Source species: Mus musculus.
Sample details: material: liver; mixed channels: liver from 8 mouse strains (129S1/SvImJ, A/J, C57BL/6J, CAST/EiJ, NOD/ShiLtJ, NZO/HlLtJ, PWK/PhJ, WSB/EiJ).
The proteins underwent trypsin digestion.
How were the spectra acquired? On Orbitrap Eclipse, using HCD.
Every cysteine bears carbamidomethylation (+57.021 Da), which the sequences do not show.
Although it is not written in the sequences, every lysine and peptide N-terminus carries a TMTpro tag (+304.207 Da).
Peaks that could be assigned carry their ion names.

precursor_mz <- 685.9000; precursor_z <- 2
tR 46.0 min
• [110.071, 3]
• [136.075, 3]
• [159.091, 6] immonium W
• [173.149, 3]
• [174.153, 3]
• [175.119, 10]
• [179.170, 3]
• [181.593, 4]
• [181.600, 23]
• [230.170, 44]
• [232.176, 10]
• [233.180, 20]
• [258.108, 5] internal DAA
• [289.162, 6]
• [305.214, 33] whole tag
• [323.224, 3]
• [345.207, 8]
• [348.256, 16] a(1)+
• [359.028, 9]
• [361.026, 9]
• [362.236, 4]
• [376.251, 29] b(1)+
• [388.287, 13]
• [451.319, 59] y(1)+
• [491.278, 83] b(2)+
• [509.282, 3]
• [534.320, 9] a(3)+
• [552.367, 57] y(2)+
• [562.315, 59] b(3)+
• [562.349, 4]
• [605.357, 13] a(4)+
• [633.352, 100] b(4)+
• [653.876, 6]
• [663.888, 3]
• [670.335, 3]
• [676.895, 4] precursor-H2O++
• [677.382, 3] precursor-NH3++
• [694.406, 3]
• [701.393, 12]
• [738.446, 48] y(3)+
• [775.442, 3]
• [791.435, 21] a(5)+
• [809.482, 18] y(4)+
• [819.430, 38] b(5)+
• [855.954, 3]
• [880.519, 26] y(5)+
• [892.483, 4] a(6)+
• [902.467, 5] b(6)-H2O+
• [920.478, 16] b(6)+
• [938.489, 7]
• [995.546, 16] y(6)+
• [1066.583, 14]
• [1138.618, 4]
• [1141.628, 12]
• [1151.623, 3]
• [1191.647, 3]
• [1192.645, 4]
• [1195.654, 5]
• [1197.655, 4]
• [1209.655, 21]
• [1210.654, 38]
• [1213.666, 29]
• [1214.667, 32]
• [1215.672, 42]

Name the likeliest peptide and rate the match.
{"ADAAWTK": "99%"}

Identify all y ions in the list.
y1, y2, y3, y4, y5 and y6.

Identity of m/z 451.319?
m/z 451.319 is assigned as y(1)+, that is, the last residue (K), charge 1+.